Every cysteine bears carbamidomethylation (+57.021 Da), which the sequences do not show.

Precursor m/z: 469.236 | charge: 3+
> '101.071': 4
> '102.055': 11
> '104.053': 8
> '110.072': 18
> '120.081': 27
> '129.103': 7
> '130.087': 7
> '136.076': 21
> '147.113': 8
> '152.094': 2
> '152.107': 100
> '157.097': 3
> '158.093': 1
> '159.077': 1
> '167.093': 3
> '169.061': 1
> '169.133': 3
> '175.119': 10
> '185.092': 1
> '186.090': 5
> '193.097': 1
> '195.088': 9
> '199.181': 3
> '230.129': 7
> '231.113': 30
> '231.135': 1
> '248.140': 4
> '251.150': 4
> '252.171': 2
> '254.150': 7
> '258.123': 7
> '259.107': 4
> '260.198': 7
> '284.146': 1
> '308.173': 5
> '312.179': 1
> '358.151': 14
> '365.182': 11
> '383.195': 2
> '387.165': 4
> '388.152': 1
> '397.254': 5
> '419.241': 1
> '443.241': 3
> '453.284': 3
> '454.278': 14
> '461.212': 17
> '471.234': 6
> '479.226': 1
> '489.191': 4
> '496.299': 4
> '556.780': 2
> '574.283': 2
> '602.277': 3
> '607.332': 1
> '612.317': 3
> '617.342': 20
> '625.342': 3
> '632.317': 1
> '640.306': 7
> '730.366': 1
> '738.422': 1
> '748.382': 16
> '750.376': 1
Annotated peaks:
y1	147.113
y2	260.198
y3	397.254
y4	454.278
y5	617.342
y6	748.382
y1-H2O	129.103
y1-NH3	130.087
y9-H2O^2+	556.780
b2-H2O	258.123
b2-NH3	259.107
b3-H2O	387.165
b3-NH3	388.152
b5-H2O	640.306
a1	101.071
a2	248.140
int GHL	308.173
int YGH	358.151
int EGK[+68.0262]-H2O	365.182
int EGK[+68.0262]	383.195
int YGHL	471.234
int MYGH	489.191
immonium E	102.055
immonium M	104.053
immonium H	110.072
immonium F	120.081
immonium Y	136.076
Best match: QFEGK[+68.0262]MYGHLK
Posterior probability: 99%
Monoisotopic mass: 1404.6860 Da | Intensity explained: 50% | Taxon: Escherichia coli | Neutral mass: 1404.686 Da | Order not shown by the fragments: Q1-K5

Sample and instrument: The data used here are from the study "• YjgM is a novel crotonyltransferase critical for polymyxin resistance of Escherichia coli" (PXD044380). Sample: Escherichia coli. Sample details: material: whole-cell protein; genotype: wild type; extract: crotonyl-lysine peptide enrichment. The digestion used trypsin. Spectra were recorded on Q Exactive using HCD fragmentation.